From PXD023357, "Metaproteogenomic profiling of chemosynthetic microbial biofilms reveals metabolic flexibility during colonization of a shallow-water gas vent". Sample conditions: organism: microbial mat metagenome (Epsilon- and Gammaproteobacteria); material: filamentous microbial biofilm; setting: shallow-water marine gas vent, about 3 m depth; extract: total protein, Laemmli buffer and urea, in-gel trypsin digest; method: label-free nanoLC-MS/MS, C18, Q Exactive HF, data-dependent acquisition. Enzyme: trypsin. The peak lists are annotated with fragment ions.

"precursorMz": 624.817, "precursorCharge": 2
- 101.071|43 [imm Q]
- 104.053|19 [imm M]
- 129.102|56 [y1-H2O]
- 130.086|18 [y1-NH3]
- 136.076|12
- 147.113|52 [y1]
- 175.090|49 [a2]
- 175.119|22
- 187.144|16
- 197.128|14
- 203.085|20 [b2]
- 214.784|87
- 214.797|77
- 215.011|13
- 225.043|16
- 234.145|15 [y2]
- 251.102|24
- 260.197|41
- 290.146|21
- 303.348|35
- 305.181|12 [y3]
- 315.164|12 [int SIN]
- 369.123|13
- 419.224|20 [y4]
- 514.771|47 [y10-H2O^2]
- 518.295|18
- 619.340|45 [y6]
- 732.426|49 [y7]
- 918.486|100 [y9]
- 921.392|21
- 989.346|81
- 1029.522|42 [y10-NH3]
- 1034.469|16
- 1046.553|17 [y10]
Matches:
  MAQGEISINASK (confidence 99%)
Modifications: none
Molecular formula: C51H89N15O19S
Monoisotopic mass: 1247.6180 Da
Intensity explained: 54%
Cleavages seen: 8 of 11
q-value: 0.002
Precursor neutral mass: 1247.619 Da
Order not fixed by the main ion series: M1-A2, G4-E5, S7-I8